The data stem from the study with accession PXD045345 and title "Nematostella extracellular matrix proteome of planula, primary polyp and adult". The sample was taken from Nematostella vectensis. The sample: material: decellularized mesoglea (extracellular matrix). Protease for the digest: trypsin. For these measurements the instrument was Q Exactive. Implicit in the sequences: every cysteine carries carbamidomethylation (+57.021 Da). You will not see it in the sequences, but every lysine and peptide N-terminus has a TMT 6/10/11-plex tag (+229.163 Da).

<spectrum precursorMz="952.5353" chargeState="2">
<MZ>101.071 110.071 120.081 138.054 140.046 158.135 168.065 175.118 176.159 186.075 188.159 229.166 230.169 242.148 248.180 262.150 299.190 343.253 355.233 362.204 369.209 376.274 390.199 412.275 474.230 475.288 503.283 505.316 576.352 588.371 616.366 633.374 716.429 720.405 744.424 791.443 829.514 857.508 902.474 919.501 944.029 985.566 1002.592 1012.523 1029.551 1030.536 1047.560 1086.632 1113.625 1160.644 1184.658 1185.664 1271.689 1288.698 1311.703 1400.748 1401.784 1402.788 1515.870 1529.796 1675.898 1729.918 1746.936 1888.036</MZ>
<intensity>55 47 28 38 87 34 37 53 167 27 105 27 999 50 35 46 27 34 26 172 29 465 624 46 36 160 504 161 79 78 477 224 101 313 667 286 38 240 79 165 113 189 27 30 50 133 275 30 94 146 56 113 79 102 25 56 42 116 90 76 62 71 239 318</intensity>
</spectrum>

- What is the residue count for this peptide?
  Its length is 13 residues.

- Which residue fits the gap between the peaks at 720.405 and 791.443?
  The gap equals 71.038 and corresponds to alanine (A), which has a residue mass of 71.037.

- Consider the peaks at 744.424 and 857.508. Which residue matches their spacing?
  Observed 113.084, residue mass 113.084, matched to leucine or isoleucine (L/I).

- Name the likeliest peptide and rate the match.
  CLLQIQQASGAEK
Confidence: secure

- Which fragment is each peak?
  101.071 Q immonium; 230.169 intact tag; 242.148 internal LQ; 355.233 internal LLQ; 362.204 a1; 376.274 y1; 390.199 b1; 475.288 a2; 503.283 b2; 505.316 y2; 576.352 y3; 588.371 a3; 616.366 b3; 633.374 y4; 716.429 a4; 720.405 y5; 744.424 b4; 791.443 y6; 829.514 a5; 857.508 b5; 902.474 y7-NH3; 919.501 y7; 985.566 b6; 1029.551 y8-H2O; 1030.536 y8-NH3; 1047.560 y8; 1113.625 b7; 1160.644 y9; 1184.658 b8; 1271.689 b9; 1288.698 y10; 1401.784 y11

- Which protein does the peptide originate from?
  Mitochondrial carnitine/acylcarnitine carrier protein (NEMVEDRAFT_v1g242628, A7S3K4), residues 152 to 164.

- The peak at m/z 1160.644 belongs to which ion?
  m/z 1160.644, ion y9, the last 9 residues (IQQASGAEK), charge 1+.